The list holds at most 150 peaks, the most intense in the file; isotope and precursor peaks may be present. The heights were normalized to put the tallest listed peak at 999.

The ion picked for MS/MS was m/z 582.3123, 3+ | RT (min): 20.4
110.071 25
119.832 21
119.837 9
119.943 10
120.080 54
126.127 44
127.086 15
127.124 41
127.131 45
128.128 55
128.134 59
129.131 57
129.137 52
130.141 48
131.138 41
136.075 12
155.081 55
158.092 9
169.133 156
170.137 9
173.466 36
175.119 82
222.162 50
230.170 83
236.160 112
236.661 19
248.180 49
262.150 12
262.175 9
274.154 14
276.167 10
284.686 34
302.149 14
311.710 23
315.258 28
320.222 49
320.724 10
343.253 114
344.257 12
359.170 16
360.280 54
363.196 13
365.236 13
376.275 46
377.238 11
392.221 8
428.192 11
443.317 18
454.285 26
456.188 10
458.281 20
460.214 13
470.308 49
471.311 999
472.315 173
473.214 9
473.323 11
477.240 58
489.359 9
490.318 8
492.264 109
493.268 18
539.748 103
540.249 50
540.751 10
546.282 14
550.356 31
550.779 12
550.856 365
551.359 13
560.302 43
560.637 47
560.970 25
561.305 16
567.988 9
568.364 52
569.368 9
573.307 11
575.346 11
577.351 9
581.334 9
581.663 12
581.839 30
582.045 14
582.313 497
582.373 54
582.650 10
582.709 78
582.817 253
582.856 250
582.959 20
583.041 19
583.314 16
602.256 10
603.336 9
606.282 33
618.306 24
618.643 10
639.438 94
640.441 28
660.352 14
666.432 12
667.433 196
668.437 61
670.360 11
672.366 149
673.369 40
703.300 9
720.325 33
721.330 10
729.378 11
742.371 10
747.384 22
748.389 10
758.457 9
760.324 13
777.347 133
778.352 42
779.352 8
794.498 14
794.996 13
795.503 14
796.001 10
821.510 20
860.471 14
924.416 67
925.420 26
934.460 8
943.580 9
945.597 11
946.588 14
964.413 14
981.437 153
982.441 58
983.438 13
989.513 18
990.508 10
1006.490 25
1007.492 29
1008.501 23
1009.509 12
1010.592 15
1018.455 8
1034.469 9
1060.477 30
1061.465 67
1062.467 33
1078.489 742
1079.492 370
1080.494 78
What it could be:
  [TMT6plex]-IQPVPGFGNENSTR, 99%
Formula: C73[13C]4H122N21[15N]O24 | Theoretical neutral mass: 1743.9107 Da | Precursor error: +2.5 ppm | Matched intensity: 65% | Bonds covered: 13 of 13 | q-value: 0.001
Fragment matches: 471.311: b2, 1078.489: y10, 582.313: p+++, 1079.492: y10 M+1, 667.433: b4, 472.315: b2 M+1, 981.437: y9, 777.347: y7, 343.253: b1, 539.748: y10++, 639.438: a4, 230.170: tag ion, 175.119: y1, 1080.494: y10 M+2, 924.416: y8, 1061.465: y10-NH3, 668.437: b4 M+1, 128.134: tag reporter, 982.441: y9 M+1, 477.240: y4, 129.131: tag reporter, 155.081: int PG, 128.128: tag reporter, 120.080: imm(F), 568.364: b3, 129.137: tag reporter, 540.249: y10++ M+1, 130.141: tag reporter, 127.131: tag reporter, 126.127: tag reporter, 778.352: y7 M+1, 131.138: tag reporter, 127.124: tag reporter, 720.325: y6, 606.282: y5, 1062.467: y10-NH3 M+1, 550.356: b3-H2O, 1060.477: y10-H2O, 315.258: a1, 640.441: a4 M+1, 925.420: y8 M+1, 454.285: b2-NH3, 821.510: b6, 443.317: a2, 359.170: int PGFG, 127.086: int PG-CO, 302.149: int PGF, 964.413: y9-NH3, 363.196: y3, 551.359: b3-H2O M+1, 460.214: y4-NH3, 760.324: y7-NH3, 983.438: y9 M+2, 344.257: b1 M+1, 473.323: b2 M+2, 582.650: p+++ M+1, 721.330: y6 M+1, 276.167: y2, 540.751: y10++ M+2, 602.256: int PGFGNE, 569.368: b3 M+1, 158.092: y1-NH3, 473.214: int PGFGN, 703.300: y6-NH3, 779.352: y7 M+2

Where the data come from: Taxon: Thermochaetoides thermophila. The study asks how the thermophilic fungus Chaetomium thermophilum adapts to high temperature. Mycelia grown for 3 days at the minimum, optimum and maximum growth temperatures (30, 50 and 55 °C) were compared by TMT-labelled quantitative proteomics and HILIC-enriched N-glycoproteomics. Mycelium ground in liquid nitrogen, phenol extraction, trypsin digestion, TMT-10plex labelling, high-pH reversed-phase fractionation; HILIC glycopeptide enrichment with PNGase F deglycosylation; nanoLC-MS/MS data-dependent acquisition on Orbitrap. The sample: strain: CGMCC 3.17990; material: mycelium; medium: CCM medium; time: 3 days growth; temperature: 30, 50 and 55 °C mixed in one TMT set; fraction: 12. The protease here was trypsin. Spectra from Q Exactive Plus, fragmentation method HCD.